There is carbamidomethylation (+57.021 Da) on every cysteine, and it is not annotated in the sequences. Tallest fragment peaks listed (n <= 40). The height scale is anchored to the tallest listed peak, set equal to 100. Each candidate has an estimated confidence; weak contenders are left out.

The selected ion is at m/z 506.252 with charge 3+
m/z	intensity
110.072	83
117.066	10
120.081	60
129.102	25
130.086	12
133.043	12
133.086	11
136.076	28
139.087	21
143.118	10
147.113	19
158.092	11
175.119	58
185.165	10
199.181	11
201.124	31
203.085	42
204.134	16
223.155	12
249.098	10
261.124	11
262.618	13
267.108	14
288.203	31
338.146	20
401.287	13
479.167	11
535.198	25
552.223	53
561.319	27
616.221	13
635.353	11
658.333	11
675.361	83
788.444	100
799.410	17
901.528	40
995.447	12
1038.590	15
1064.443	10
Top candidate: M[Oxidation]MAEHILNCILR, 0.65; or MM[Oxidation]AEHILNCILR, 0.35
Neutral mass: 1515.734 Da
Peak assignments under the best match: 110.072 imm. H, 133.043 imm. C(cam), 158.092 y1-17, 175.119 y1, 203.085 int. MA, 249.098 int. EH-18, 267.108 int. EH, 288.203 y2, 338.146 int. AEH, 401.287 y3, 479.167 b4, 552.223 b5-64, 561.319 y4, 616.221 b5, 658.333 y5-17, 675.361 y5, 788.444 y6, 901.528 y7, 1038.590 y8

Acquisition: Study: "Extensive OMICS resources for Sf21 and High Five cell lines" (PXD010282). The study's record names Spodoptera frugiperda and Trichoplusia ni. Sample conditions: strain: Sf21; material: cells; extract: tryptic peptides, high pH reversed-phase prefractionated; method: MaxQuant Andromeda peak list, HCD FTMS. Proteins were subjected to digestion with trypsin. Peaks come from MaxQuant's processed lists, in which most multiply charged fragments are given as 1+.